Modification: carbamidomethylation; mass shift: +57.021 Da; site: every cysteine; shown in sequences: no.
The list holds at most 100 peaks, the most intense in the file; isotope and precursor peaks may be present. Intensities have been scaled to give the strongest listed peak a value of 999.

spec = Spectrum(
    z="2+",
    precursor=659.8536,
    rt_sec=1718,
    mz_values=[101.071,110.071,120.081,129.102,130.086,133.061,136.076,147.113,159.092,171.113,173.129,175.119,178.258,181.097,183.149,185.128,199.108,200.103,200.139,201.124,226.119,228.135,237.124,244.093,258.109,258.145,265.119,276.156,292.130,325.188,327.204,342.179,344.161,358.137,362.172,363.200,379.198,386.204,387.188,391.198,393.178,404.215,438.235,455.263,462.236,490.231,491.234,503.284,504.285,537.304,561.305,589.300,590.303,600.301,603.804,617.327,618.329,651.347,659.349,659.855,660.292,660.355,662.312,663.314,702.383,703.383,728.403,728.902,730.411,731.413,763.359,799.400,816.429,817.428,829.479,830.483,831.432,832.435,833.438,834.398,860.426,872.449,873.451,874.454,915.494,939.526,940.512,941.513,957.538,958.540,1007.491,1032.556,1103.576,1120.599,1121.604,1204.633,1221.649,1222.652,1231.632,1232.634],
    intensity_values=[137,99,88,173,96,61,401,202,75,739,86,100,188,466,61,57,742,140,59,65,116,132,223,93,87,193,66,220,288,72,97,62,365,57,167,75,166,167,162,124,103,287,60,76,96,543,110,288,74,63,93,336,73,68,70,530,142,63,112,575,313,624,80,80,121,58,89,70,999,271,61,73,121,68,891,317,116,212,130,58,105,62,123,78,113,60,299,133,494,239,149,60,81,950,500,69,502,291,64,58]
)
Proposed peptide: PTYQVLNVQEK [0.99]
Mods: none | Explained intensity: 81% | Backbone bonds with an ion: 10 of 10 | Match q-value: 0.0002
Ion assignments:
y1 +K: 147.113
y2 +E: 276.156
y3 +Q: 404.215
y4 +V: 503.284
y5 +N: 617.327
y6 +L: 730.411
y7 +V: 829.479
y8 +Q: 957.538
y9 +Y: 1120.599
y10 +T: 1221.649
b2 +PT: 199.108
b3 +Y: 362.172
b4 +Q: 490.231
b5 +V: 589.300
b6 +L: 702.383
b7 +N: 816.429
b8 +V: 915.494
y1-H2O: 129.102
y1-NH3: 130.086
y2-H2O: 258.145
y3-H2O: 386.204
y3-NH3: 387.188
y5-NH3: 600.301
y8-H2O: 939.526
y8-NH3: 940.512
y9-NH3: 1103.576
y10-NH3: 1204.633
b2-H2O: 181.097
b3-H2O: 344.161
b7-NH3: 799.400
a2: 171.113
a4: 462.236
a5: 561.305
precursor-NH3++: 651.347
precursor++: 659.855
internal-QV-CO: 200.139
internal-QV: 228.135
internal-TY-CO: 237.124
internal-QE: 258.109
internal-TY: 265.119
internal-YQ: 292.130
internal-VLN: 327.204
internal-NVQ: 342.179
internal-YQV: 391.198
internal-TYQ: 393.178
internal-QVLN: 455.263
internal-YQVL: 504.285
immonium Q: 101.071
immonium Y: 136.076
b4 isotope: 491.234
b5 isotope: 590.303
y5 isotope: 618.329
precursor++ isotope: 660.355
b6 isotope: 703.383
y6 isotope: 731.413
b7 isotope: 817.428
y7 isotope: 830.483
y8-NH3 isotope: 941.513
y8 isotope: 958.540
y9 isotope: 1121.604
y10 isotope: 1222.652

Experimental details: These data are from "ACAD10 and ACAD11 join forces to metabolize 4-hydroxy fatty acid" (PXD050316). In terms of species, the sample is from Homo sapiens. Recorded for this sample: material: cell lysate affinity pull-down; extract: anti-HA pull-down. Enzyme: trypsin. For these measurements the instrument was Orbitrap Fusion Lumos and fragmentation was done by HCD.